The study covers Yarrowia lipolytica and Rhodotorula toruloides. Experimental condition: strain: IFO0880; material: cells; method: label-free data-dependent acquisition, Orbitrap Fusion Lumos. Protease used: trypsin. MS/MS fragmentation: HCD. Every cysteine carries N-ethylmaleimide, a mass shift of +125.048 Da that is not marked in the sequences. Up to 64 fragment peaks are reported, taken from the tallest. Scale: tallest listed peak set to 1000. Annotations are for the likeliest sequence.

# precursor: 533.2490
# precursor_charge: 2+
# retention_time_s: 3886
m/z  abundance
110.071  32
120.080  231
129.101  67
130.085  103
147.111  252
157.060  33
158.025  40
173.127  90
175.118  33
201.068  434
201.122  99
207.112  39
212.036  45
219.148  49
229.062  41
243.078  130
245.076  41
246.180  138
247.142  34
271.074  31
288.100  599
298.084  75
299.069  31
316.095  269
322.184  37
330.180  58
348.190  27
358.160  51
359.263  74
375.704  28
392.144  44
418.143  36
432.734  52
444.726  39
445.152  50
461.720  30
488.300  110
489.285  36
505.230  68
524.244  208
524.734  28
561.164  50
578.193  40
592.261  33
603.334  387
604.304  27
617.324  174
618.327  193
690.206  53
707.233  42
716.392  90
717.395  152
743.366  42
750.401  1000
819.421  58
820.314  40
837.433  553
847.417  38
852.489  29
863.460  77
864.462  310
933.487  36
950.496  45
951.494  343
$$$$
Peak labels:
147.111,y(1)+ +K
246.180,y(2)+ +V
359.263,y(3)+ +L
488.300,y(4)+ +E
603.334,y(5)+ +D
750.401,y(6)+ +F
375.704,y(6)++
837.433,y(7)+ +S
316.095,b(2)+ +CS
578.193,b(4)+ +FD
707.233,b(5)+ +E
820.314,b(6)+ +L
129.101,y(1)-H2O+
130.085,y(1)-NH3+
819.421,y(7)-H2O+
298.084,b(2)-H2O+
445.152,b(3)-H2O+
201.068,a(1)+
288.100,a(2)+
524.244,precursor-H2O++
524.734,precursor-NH3++
245.076,internal-DE
358.160,internal-DEL
392.144,internal-FDE
505.230,internal-FDEL
120.080,imm F
First choice: CSFDELVK
Certainty: confident
Modifications: only the fixed ones
Calculated monoisotopic mass: 1064.4848 Da
Mass error: -1.3 ppm
Intensity explained: 65%
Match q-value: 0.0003
Measured neutral mass: 1064.483 Da
Stretches of unproven order: none
Looks chimeric with: ISFVEELAR (2+, m/z 532.29): y(1)+ 175.118, b(2)+ 201.122, b(3)+ 348.190, y(5)+ 617.324, y(6)+ 716.392, y(7)+ 863.460, y(8)+ 950.496